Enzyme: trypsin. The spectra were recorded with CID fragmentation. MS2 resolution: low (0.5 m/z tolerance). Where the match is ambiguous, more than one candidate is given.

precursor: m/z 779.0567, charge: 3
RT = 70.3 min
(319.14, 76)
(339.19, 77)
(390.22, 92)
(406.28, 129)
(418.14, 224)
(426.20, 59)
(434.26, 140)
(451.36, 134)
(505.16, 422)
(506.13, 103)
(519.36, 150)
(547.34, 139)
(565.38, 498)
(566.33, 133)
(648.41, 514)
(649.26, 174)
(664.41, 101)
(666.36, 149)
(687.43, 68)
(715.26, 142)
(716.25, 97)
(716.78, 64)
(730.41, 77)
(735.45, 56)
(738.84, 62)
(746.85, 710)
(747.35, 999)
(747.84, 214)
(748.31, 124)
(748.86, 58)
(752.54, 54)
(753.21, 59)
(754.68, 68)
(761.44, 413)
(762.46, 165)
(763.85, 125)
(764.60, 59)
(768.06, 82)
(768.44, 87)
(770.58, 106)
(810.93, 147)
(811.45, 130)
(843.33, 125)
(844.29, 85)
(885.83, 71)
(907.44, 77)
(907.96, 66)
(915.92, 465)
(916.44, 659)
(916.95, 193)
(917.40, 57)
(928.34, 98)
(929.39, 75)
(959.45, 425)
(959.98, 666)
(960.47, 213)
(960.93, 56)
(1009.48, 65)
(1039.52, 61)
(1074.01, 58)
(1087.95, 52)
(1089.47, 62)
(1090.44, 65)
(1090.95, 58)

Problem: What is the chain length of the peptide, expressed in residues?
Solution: Length: 17 residues.

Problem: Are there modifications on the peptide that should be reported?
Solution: Yes, it carries acetylation on the N-terminus, oxidation on M1, oxidation on M13 and a TMTpro tag on K17.

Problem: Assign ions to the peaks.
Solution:
319.14,b2
390.22,a3
418.14,b3
434.26,y1-NH3
451.36,y1
505.16,b4
506.13,b4 13C
547.34,y2-H2O
565.38,y2
566.33,y2 13C
664.41,y3
715.26,b6
747.35,y10²⁺
810.93,y11²⁺
843.33,b7
844.29,b7 13C
885.83,b15²⁺
916.44,y13²⁺
959.98,y14²⁺
1039.52,b9

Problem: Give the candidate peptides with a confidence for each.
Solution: (ac)-M(ox)EVSPLQPVNENM(ox)QVNK(tmtpro)
Match confidence: 95%
Other candidates: none in contention

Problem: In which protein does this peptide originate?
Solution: DNA topoisomerase 2-alpha (TOP2A, P11388), residues 1 to 17.

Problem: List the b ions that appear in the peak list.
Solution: b2, b3, b4, b6, b7, b9 and b15.

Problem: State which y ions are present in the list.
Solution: y1, y2, y3, y10, y11, y13 and y14.

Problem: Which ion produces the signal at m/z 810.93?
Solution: The ion y11²⁺ gives the peak at m/z 810.93; it corresponds to the last 11 residues (QPVNENMQVNK), charge 2+.